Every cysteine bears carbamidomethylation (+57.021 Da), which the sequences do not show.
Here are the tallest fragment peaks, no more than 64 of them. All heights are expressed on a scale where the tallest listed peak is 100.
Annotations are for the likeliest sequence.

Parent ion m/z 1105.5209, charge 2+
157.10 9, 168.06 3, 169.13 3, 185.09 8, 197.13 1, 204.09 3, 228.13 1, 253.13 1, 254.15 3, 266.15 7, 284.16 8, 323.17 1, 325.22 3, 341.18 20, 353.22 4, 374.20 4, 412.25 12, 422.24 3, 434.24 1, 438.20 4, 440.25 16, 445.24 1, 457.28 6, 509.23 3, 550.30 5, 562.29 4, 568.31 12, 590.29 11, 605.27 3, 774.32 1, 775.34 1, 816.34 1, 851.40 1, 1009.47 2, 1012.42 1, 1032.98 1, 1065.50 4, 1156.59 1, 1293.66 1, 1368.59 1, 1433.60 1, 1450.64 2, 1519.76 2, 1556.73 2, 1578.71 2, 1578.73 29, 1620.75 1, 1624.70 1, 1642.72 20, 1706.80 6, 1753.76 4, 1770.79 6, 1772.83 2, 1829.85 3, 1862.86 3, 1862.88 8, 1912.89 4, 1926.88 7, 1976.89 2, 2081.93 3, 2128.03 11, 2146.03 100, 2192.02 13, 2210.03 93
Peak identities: {"157.10": "a2", "185.09": "b2", "254.15": "internal-PVG", "266.15": "b3-H2O", "284.16": "b3", "323.17": "b4-H2O", "341.18": "b4", "353.22": "internal-PVGV", "374.20": "y4-CH4SO", "412.25": "a5", "422.24": "b5-H2O", "438.20": "y4", "440.25": "b5", "445.24": "y5-CH4SO", "509.23": "y5", "550.30": "b6-H2O", "568.31": "b6", "605.27": "y6-CH4SO", "816.34": "y7", "851.40": "b15(2+)", "1156.59": "b11", "1293.66": "b12", "1368.59": "y12-CH4SO", "1578.73": "y14-CH4SO", "1624.70": "y14-H2O", "1642.72": "y14", "1706.80": "y15-CH4SO", "1753.76": "y15-NH3", "1770.79": "y15", "1772.83": "b16", "1829.85": "b17", "1862.88": "y17-CH4SO", "1912.89": "b18-CH4SO", "1926.88": "y17", "1976.89": "b18", "2210.03": "p"}
Top hit: SPVGVQPILNEHTFCAGM(+15.99)SK, carrying a sodium ion in place of a proton (+21.982 Da) at an undetermined site
Match probability: 0.90
Alternative assignments: none close
Source protein: Haptoglobin (HP, P00738) | Location: 326-345

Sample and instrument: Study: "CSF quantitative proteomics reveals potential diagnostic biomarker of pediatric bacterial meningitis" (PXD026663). The biological source of the sample is Homo sapiens. Experimental condition: material: cerebrospinal fluid. Protease used: trypsin. Tandem mass spectra were obtained on Q Exactive. Fragment m/z values are singly charged equivalents where a charge could be assigned, and as recorded otherwise.